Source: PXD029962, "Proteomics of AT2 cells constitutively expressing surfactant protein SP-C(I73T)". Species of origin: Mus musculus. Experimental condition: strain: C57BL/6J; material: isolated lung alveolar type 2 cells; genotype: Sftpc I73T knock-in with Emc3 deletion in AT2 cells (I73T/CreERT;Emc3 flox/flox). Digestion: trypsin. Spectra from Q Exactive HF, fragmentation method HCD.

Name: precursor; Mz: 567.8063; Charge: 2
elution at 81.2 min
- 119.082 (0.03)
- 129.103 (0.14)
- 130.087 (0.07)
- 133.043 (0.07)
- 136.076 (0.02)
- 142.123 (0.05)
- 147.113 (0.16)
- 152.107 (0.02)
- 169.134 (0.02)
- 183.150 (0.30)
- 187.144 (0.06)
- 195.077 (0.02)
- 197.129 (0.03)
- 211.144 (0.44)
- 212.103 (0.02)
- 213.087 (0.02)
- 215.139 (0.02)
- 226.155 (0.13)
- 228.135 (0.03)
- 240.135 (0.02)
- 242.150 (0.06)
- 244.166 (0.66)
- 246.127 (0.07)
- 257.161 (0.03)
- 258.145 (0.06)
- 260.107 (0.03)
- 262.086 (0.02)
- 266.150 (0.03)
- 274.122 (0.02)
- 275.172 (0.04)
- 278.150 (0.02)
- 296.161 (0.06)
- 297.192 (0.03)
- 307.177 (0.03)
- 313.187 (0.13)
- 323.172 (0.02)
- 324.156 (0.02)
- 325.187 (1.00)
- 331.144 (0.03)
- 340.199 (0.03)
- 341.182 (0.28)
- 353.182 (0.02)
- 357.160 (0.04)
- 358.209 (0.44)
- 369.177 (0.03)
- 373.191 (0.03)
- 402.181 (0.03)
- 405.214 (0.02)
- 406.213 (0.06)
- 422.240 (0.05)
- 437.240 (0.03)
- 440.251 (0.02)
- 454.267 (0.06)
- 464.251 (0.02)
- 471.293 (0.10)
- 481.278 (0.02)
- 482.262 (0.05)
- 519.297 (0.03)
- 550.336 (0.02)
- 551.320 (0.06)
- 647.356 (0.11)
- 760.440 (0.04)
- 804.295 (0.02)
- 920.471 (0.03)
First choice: LTC[Carbamidomethyl]LGALMQK - high
Calculated mass: 1133.5937 Da
Share of listed intensity explained: 17%
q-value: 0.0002
Source protein: Mucin-2 (Muc5b, E9Q5I3)
Protein positions: 785-794
Taxon: Mus musculus
Residues whose order the peaks leave open: L1-T2, G5-A6
Peak assignments:
y1+ 147.113
y1-H2O+ 129.103
y6+ 647.356
y1-NH3+ 130.087
Imm-C(cam) 133.043
y3+ 406.213
y2-NH3+ 258.145
a2+ 187.144
y7+ 760.440
b3-H2O+ 357.160
y2+ 275.172
y2-H2O+ 257.161
y8+ 920.471
y4+ 519.297
b2-H2O+ 197.129
b2+ 215.139